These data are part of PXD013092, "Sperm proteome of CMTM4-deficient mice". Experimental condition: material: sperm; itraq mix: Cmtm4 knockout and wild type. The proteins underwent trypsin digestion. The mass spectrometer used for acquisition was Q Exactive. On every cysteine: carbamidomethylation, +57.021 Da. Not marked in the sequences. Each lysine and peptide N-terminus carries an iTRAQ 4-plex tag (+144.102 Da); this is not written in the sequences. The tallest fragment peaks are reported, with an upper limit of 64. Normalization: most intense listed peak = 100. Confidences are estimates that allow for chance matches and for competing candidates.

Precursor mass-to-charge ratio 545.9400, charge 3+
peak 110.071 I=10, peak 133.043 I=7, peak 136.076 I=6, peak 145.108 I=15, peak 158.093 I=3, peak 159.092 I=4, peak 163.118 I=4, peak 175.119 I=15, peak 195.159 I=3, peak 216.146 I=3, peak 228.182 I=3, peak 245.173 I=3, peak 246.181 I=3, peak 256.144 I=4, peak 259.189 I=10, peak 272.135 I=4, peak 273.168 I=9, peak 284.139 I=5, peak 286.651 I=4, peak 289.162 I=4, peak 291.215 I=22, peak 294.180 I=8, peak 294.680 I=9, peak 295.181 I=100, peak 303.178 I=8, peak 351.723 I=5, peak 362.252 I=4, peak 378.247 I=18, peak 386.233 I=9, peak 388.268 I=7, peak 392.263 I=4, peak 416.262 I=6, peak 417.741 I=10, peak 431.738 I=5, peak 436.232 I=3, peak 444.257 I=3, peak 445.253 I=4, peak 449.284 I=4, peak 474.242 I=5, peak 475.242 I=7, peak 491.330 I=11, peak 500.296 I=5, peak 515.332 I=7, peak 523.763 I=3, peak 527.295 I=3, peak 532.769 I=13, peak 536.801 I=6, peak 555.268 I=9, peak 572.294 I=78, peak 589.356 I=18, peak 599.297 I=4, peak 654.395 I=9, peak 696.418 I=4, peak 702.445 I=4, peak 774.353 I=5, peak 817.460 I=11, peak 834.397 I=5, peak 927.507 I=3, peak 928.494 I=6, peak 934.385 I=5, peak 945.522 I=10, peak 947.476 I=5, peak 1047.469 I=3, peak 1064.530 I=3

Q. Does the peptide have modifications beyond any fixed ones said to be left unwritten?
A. Nope.

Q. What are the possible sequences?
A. KGDICSDPWNR 0.99

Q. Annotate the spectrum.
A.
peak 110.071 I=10 n/a, peak 133.043 I=7 immonium C(cam), peak 136.076 I=6 n/a, peak 145.108 I=15 cleaved tag, peak 158.093 I=3 y1-NH3, peak 159.092 I=4 immonium W, peak 163.118 I=4 n/a, peak 175.119 I=15 y1, peak 195.159 I=3 n/a, peak 216.146 I=3 n/a, peak 228.182 I=3 n/a, peak 245.173 I=3 n/a, peak 246.181 I=3 n/a, peak 256.144 I=4 internal PW-CO, peak 259.189 I=10 n/a, peak 272.135 I=4 y2-NH3, peak 273.168 I=9 n/a, peak 284.139 I=5 internal PW, peak 286.651 I=4 y4^2, peak 289.162 I=4 y2, peak 291.215 I=22 n/a, peak 294.180 I=8 n/a, peak 294.680 I=9 n/a, peak 295.181 I=100 b3^2, peak 303.178 I=8 n/a, peak 351.723 I=5 b4^2, peak 362.252 I=4 n/a, peak 378.247 I=18 n/a, peak 386.233 I=9 n/a, peak 388.268 I=7 n/a, peak 392.263 I=4 n/a, peak 416.262 I=6 n/a, peak 417.741 I=10 n/a, peak 431.738 I=5 b5^2, peak 436.232 I=3 n/a, peak 444.257 I=3 n/a, peak 445.253 I=4 n/a, peak 449.284 I=4 n/a, peak 474.242 I=5 n/a, peak 475.242 I=7 y3, peak 491.330 I=11 n/a, peak 500.296 I=5 n/a, peak 515.332 I=7 n/a, peak 523.763 I=3 b7-H2O^2, peak 527.295 I=3 n/a, peak 532.769 I=13 b7^2, peak 536.801 I=6 n/a, peak 555.268 I=9 y4-NH3, peak 572.294 I=78 y4, peak 589.356 I=18 b3, peak 599.297 I=4 n/a, peak 654.395 I=9 n/a, peak 696.418 I=4 n/a, peak 702.445 I=4 b4, peak 774.353 I=5 y6, peak 817.460 I=11 n/a, peak 834.397 I=5 n/a, peak 927.507 I=3 n/a, peak 928.494 I=6 n/a, peak 934.385 I=5 y7, peak 945.522 I=10 n/a, peak 947.476 I=5 n/a, peak 1047.469 I=3 y8, peak 1064.530 I=3 b7

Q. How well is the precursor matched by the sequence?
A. m/z calculated: 545.9432. Resulting error: -5.9 ppm.

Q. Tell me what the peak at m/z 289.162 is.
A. The identity of the m/z 289.162 peak is y2: the last 2 residues (NR), charge 1+.

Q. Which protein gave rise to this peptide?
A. Sperm-associated antigen 11A (Spag11a, Q8K4N2), residues 50 to 60 (other genes whose proteins hold it: 1).